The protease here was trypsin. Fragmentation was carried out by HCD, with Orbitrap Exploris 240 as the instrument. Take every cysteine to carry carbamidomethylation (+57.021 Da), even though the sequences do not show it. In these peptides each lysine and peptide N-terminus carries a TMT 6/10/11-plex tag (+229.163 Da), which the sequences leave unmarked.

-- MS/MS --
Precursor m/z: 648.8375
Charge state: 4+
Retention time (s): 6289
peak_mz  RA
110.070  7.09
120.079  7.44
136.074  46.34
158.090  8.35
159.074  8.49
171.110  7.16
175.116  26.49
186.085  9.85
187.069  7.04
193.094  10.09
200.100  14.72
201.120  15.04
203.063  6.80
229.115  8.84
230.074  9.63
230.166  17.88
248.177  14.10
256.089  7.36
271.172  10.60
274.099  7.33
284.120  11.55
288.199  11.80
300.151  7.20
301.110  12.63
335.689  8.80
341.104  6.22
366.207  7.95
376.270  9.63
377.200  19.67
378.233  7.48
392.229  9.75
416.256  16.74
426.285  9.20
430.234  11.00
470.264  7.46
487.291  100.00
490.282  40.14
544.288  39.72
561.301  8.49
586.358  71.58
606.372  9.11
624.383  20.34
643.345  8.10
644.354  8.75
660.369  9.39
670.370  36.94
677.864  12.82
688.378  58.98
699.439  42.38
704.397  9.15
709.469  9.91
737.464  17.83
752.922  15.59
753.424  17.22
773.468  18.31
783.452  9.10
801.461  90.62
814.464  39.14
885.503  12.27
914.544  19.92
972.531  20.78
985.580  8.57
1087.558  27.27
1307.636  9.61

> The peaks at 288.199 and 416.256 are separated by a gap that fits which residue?
The step is 128.057; glutamine (Q) has residue mass 128.059 and matches it.

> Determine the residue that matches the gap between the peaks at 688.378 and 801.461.
The distance between the peaks is 113.083, which fits the residue mass of leucine or isoleucine (L/I), 113.084.

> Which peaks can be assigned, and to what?
y_1 +R 175.116
y_2 +L 288.199
y_3 +Q 416.256
y_4 +A 487.291
y_5 +V 586.358
y_6 +L 699.439
y_7 +D 814.464
y_8 +A 885.503
y_9 +S 972.531
y_10 +D 1087.558
y_10++ 544.288
y_12 +GY 1307.636
b_1 +M[Oxidation] 377.200
b_2 +L 490.282
b_4 +PT 688.378
b_5 +I 801.461
b_6 +I 914.544
b_7 +A 985.580
y_1-NH3 158.090
y_2-NH3 271.172
y_4-NH3 470.264
b_2-CH4SO 426.285
b_4-CH4SO 624.383
b_4-H2O 670.370
b_5-CH4SO 737.464
b_5-H2O 783.452
a_5 773.468
SA internal 159.074
VA internal 171.110
NA internal 186.085
AD internal 187.069
AQ internal 200.100
DL-CO internal 201.120
DS internal 203.063
DL internal 229.115
DN internal 230.074
DSA-H2O internal 256.089
DSA internal 274.099
IAD internal 300.151
ADN internal 301.110
imm(Y) 136.074
tag ion 230.166

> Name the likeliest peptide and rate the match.
- M[Oxidation]LPTIIADNAGYDSADLVAQLR (near certain, 99%)

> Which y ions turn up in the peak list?
y1, y2, y3, y4, y5, y6, y7, y8, y9, y10 and y12.

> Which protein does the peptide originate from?
T-complex protein 1 subunit beta (Cct2, P80314), residues 445 to 466.

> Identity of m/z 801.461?
Ion: b_5. m/z: 801.461. Corresponds to the first 5 residues (MLPTI), charge 1+.